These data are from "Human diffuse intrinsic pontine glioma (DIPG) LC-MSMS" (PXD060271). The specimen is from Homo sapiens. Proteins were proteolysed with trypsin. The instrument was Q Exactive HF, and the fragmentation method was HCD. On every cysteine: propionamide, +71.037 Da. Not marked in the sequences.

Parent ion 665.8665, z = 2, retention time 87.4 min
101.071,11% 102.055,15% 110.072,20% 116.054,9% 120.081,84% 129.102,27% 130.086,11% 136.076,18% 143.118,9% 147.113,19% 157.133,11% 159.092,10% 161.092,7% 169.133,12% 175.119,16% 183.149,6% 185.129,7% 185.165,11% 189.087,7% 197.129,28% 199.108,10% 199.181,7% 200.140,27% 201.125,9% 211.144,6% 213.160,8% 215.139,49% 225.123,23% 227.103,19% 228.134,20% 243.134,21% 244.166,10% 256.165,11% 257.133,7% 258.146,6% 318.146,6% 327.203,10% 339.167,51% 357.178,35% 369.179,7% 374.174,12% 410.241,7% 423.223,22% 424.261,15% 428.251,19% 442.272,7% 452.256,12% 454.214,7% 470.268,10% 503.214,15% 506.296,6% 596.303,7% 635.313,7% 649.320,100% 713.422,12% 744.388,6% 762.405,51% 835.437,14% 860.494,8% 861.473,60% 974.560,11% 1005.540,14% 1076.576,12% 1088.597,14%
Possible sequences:
* ELNIVLPEFEK: almost certain, 99%
Molecular formula: C62H99N13O19 | Error: +0.3 ppm | Backbone bonds with an ion: 7 of 10 | Protein match: Centromere protein U (CENPU, Q71F23) | Taxon: Homo sapiens | Measured neutral mass: 1329.718 Da
Peaks accounted for: 147.11 (y1) | 423.22 (y3) | 649.32 (y5) | 762.41 (y6) | 861.47 (y7) | 974.56 (y8) | 1088.60 (y9) | 243.13 (b2) | 357.18 (b3) | 470.27 (b4) | 129.10 (y1-18) | 130.09 (y1-17) | 258.15 (y2-18) | 744.39 (y6-18) | 225.12 (b2-18) | 339.17 (b3-18) | 452.26 (b4-18) | 102.06 (a1) | 215.14 (a2) | 183.15 (internal LP-28) | 185.17 (internal IV-28) | 199.11 (internal PE-28) | 200.14 (internal LN-28) | 211.14 (internal LP) | 213.16 (internal IV) | 227.10 (internal PE) | 228.13 (internal LN) | 327.20 (internal NIV) | 374.17 (internal PEF) | 503.21 (internal PEFE) | 120.08 (imm. F)